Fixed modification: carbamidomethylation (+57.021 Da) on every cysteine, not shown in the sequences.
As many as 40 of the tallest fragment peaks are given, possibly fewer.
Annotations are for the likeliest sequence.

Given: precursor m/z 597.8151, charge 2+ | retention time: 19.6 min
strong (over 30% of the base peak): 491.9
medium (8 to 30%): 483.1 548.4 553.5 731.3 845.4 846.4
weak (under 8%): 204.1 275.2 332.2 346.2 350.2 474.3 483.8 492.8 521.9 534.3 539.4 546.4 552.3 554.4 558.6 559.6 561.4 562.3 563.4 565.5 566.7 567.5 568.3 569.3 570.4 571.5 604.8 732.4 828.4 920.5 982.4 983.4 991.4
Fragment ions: y2 = 204.1 | y3 = 275.2 | y4 = 346.2 | y5 = 474.3 | y7 = 731.3 | y8 = 845.4 | y9 = 982.4 | y9^2+ = 491.9 | y10^2+ = 548.4 | b3 = 350.2 | b8 = 920.5 | b9 = 991.4 | y8-NH3 = 828.4 | b3-H2O = 332.2 | y7 M+1 = 732.4 | y8 M+1 = 846.4 | y9 M+1 = 983.4
Match: VLHNEQQAAGK
Certainty: almost certain, 99%
Other candidates: none found
Modifications: none
Monoisotopic mass: 1193.6153 Da
Error: +0.3 ppm
Share of listed intensity explained: 67%
Protein match: T-complex protein 1 subunit alpha (TCDM_02683, V5B5Q0)
Taxon: Trypanosoma cruzi
Measured neutral mass: 1193.616 Da

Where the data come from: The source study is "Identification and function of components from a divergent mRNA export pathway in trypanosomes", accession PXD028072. The origin of the sample is Trypanosoma cruzi Dm28c. The sample: strain: Dm28c; genotype: wild type. Digestion: trypsin. Data acquired on LTQ Orbitrap XL ETD. Fragment tolerance: 0.5 m/z.